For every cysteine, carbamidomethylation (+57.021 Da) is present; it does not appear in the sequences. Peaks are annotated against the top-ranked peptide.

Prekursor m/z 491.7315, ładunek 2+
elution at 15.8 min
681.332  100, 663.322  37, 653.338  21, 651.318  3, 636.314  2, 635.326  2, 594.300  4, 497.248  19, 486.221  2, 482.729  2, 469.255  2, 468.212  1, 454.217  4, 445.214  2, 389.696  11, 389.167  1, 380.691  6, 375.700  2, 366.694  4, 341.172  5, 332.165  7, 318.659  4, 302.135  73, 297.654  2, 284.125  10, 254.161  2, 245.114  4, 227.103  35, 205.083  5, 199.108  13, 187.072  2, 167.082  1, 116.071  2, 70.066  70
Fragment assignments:
m/z 70.066: imm. P
m/z 187.072: y2-H2O
m/z 199.108: internal EP-CO
m/z 205.083: y2
m/z 227.103: internal EP
m/z 254.161: b2
m/z 284.125: y3-H2O
m/z 297.654: b6²⁺
m/z 302.135: y3
m/z 332.165: b7-H2O²⁺
m/z 341.172: b7²⁺
m/z 380.691: b8-H2O²⁺
m/z 389.167: y4
m/z 389.696: b8²⁺
m/z 445.214: b9-H2O²⁺
m/z 454.217: b9²⁺
m/z 468.212: y5-H2O
m/z 469.255: a5
m/z 482.729: prec-H2O²⁺
m/z 486.221: y5
m/z 497.248: b5
m/z 594.300: b6
m/z 653.338: a7
m/z 663.322: b7-H2O
m/z 681.332: b7
Proposed peptide: RPGGEPSPEG - 99%
Mods: none
Calculated mass: 981.4516 Da
Intensity explained: 95%
Backbone bonds with an ion: 6 of 9
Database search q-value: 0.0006
Measured neutral mass: 981.448 Da
Termini: one end was not made by the enzyme
Order taken from the database: R1-P2, G3-E5

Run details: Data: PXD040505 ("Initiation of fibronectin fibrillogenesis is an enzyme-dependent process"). The biological source of the sample is Homo sapiens. The digest was prepared with trypsin. Precursors were fragmented using HCD.